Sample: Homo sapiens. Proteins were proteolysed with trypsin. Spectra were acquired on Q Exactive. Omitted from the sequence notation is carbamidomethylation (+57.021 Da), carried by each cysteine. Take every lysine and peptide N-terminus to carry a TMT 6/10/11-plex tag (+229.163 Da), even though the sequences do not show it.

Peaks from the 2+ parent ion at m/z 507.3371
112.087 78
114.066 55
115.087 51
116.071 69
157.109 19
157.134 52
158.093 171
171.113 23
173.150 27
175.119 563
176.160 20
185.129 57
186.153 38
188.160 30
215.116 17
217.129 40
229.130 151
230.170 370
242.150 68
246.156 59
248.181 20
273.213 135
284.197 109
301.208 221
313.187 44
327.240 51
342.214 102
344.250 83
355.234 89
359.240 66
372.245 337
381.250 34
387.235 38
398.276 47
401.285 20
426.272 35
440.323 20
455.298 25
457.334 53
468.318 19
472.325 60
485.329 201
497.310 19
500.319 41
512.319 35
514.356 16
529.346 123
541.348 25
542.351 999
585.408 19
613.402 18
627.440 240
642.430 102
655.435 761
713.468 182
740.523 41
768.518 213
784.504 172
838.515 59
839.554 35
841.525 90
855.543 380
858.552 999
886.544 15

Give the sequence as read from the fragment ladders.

The neutral mass calculated from the precursor m/z 507.3371 and charge 2+ is 1012.660 Da.

y series from the C-terminal end, starting value H2O + H+ (19.018):
y1 175.119: +156.101 = R
y2 246.156: +71.037 = A
y3 359.240: +113.084 = L/I
y4 472.325: +113.085 = L/I
y5 529.346: +57.021 = G
y6 642.430: +113.084 = L/I
y7 713.468: +71.038 = A
Last y -> MH+ (whole peptide): 300.20 = A with the terminal +229.16

b ladder (N-terminus first), start = proton (1.007):
b1 301.208: +300.201 = A with the terminal +229.16
b2 372.245: +71.037 = A
b3 485.329: +113.084 = L/I
b4 542.351: +57.022 = G
b5 655.435: +113.084 = L/I
b6 768.518: +113.083 = L/I
b7 839.554: +71.036 = A
From the last b ion to the whole peptide (MH+, less water): 156.10 = R

Calculated mass 1012.660 Da; matched peptide AAIGLLAR. The ladders do not distinguish L from I.

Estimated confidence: 99%
Ion assignments:
y1	175.119
y2	246.156
y3	359.240
y4	472.325
y5	529.346
y6	642.430
y7	713.468
b1	301.208
b2	372.245
b3	485.329
b4	542.351
b5	655.435
b6	768.518
b7	839.554
y1-H2O	157.109
y1-NH3	158.093
y2-NH3	229.130
y3-NH3	342.214
y4-NH3	455.298
y5-NH3	512.319
a1	273.213
a2	344.250
a3	457.334
a4	514.356
a5	627.440
a6	740.523
AI-CO internal	157.134
IG internal	171.113
AI internal	185.129
AIG internal	242.150
IGL internal	284.197
AIGL internal	355.234
immonium R-NH3	112.087
tag ion	230.170